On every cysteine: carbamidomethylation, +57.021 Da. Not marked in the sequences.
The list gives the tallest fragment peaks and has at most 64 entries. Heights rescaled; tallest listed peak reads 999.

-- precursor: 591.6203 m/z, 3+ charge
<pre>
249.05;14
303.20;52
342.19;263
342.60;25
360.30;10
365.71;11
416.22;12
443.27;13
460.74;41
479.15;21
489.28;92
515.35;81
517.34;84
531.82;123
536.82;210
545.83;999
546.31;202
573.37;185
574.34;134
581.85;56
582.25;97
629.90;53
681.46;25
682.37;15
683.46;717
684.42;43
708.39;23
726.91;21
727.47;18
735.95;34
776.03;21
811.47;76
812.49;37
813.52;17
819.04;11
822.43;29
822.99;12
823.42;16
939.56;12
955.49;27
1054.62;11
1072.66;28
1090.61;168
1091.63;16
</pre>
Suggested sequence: HTHFANPDGLPAPDQR (prob. 90%)
Chemical formula: C77H113N25O24 | Theoretical neutral mass: 1771.8390 Da | Mass error: +0.0 ppm | Share of listed intensity explained: 68% | Order not fixed by the main ion series: H1-N6, P7-D8, P11-A12, P13-D14, Q15-R16
Assignments:
<pre>
249.05;14 (n/a)
303.20;52 (y2)
342.19;263 (y6(2+))
342.60;25 (n/a)
360.30;10 (n/a)
365.71;11 (n/a)
416.22;12 (n/a)
443.27;13 (n/a)
460.74;41 (b8(2+))
479.15;21 (n/a)
489.28;92 (b9(2+))
515.35;81 (y4)
517.34;84 (n/a)
531.82;123 (n/a)
536.82;210 (b10-H2O(2+))
545.83;999 (b10(2+))
546.31;202 (n/a)
573.37;185 (n/a)
574.34;134 (n/a)
581.85;56 (n/a)
582.25;97 (n/a)
629.90;53 (b12(2+))
681.46;25 (n/a)
682.37;15 (n/a)
683.46;717 (y6)
684.42;43 (y6+i)
708.39;23 (b6)
726.91;21 (b14-H2O(2+))
727.47;18 (n/a)
735.95;34 (b14(2+))
776.03;21 (n/a)
811.47;76 (n/a)
812.49;37 (n/a)
813.52;17 (n/a)
819.04;11 (n/a)
822.43;29 (n/a)
822.99;12 (n/a)
823.42;16 (n/a)
939.56;12 (n/a)
955.49;27 (n/a)
1054.62;11 (n/a)
1072.66;28 (b10-H2O)
1090.61;168 (b10)
1091.63;16 (b10+i)
</pre>

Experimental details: The sample was prepared from Acidithiobacillus caldus. Recorded for this sample: material: planktonic cells. Digest: trypsin. Spectra from LTQ Orbitrap Elite. Expect fragment mass errors of up to 0.5 m/z.